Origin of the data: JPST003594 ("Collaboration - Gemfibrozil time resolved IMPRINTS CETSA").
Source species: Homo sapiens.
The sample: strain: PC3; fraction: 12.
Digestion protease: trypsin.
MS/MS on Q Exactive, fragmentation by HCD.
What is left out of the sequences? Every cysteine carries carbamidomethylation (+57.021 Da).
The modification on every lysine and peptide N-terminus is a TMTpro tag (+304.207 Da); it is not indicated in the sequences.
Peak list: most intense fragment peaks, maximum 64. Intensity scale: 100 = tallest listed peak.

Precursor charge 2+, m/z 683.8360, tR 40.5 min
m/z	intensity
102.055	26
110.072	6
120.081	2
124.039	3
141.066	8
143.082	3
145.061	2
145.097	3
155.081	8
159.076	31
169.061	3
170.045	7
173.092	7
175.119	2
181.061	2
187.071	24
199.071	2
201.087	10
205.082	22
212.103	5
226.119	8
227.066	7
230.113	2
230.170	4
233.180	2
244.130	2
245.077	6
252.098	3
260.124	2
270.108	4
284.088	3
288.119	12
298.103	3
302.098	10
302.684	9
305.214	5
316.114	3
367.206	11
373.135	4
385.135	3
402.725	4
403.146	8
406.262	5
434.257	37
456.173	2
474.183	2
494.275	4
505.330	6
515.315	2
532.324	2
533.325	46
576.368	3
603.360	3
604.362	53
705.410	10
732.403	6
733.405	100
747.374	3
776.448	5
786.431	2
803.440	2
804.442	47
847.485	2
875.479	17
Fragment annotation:
205.08	y2 +DA
434.26	b1 +E
533.33	b2 +V
604.36	b3 +A
733.41	b4 +E
804.44	b5 +A
875.48	b6 +A
187.07	y2-H2O
316.11	y3-H2O
373.14	y4-H2O
474.18	y5-H2O
515.32	b2-H2O
786.43	b5-H2O
406.26	a1
505.33	a2
576.37	a3
705.41	a4
776.45	a5
847.49	a6
141.07	internal TG-H2O
143.08	internal AA
145.10	internal AT-CO
155.08	internal AT-H2O
159.08	internal TG
173.09	internal AT
201.09	internal AE
212.10	internal ATG-H2O
226.12	internal AAT-H2O
227.07	internal ED-H2O
230.11	internal ATG
244.13	internal AAT
245.08	internal ED
270.11	internal TGE-H2O
284.09	internal GED-H2O
288.12	internal TGE
302.10	internal GED
403.15	internal TGED
102.06	immonium E
305.21	cleaved tag
Rank 1: EVAEAATGEDA
Match probability: 99%
Mods: only the fixed ones; Formula: C50[13C]7H92N12[15N]2O24; Monoisotopic mass: 1365.6584 Da; Precursor mass error: -0.7 ppm; Cleavages seen: 7 of 10; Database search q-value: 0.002; Protein match: Synaptic vesicle membrane protein VAT-1 homolog (VAT1, Q99536); Protein positions: 6-16; Precursor neutral mass: 1365.657 Da; Termini: one end was not made by the enzyme; Order not shown by the fragments: T7-E9, D10-A11